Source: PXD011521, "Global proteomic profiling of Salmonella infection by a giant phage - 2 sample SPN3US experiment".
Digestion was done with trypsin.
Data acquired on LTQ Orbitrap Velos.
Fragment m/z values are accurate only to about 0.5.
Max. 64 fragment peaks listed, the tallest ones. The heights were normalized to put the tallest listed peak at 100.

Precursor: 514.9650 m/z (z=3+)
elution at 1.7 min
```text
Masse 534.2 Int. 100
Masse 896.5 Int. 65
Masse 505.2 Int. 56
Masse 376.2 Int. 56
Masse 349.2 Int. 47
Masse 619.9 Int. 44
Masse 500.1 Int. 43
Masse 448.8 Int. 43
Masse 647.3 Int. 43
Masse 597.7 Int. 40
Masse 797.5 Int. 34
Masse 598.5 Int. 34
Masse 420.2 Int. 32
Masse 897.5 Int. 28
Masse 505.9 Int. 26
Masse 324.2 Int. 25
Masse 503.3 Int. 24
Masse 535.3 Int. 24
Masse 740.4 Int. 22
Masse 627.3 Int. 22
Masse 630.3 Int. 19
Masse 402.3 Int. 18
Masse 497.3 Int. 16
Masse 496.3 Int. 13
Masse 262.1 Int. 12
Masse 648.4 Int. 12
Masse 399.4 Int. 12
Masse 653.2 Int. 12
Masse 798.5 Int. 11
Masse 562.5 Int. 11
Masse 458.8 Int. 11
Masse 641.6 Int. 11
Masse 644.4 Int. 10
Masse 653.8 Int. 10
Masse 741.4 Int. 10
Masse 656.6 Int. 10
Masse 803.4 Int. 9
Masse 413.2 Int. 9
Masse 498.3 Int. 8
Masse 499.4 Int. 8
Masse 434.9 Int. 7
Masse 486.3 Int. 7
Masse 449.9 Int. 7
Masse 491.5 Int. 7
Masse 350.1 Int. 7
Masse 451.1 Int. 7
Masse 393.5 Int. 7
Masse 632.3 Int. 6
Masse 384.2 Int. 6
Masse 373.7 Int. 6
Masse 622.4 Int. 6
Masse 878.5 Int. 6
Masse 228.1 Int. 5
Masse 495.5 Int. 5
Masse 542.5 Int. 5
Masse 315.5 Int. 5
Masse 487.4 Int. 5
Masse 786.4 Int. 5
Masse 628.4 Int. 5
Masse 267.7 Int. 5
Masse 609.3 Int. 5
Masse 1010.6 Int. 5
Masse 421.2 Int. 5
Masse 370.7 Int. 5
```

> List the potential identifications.
#1 LGLETLLGVLNASSR - 99%

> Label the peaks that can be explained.
- y5, 534.2
- b9, 896.5
- b10 2+, 505.2
- y3, 349.2
- b9 2+, 448.8
- y6, 647.3
- b12 2+, 597.7
- b8, 797.5
- y4, 420.2
- b9 iso1, 897.5
- y6 2+, 324.2
- y5 iso1, 535.3
- b7, 740.4
- b6, 627.3
- y12 2+ or y6-NH3, 630.3
- y8 2+ or y4-H2O, 402.3
- b5-H2O or b10-H2O 2+, 496.3
- y2, 262.1
- y6 iso1, 648.4
- b8 2+, 399.4
- b8 iso1, 798.5
- b11 2+, 562.5
- y9 2+, 458.8
- b13 2+, 641.6
- b7 iso1, 741.4
- y8, 803.4
- b4, 413.2
- a5, 486.3
- y3 iso1, 350.1
- y7 2+, 373.7
- b9-H2O, 878.5
- y8-NH3, 786.4
- b6 iso1, 628.4
- y5 2+, 267.7
- b6-H2O, 609.3
- y4 iso1, 421.2
- b7 2+, 370.7

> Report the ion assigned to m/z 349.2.
It is y3 at m/z 349.2: the last 3 residues (SSR), charge 1+.

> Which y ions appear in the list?
y2, y3, y4, y5, y6, y7, y8 and y9.

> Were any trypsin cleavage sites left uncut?
No, none.

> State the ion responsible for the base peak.
That's y5 at m/z 534.2, in other words the last 5 residues (NASSR), charge 1+.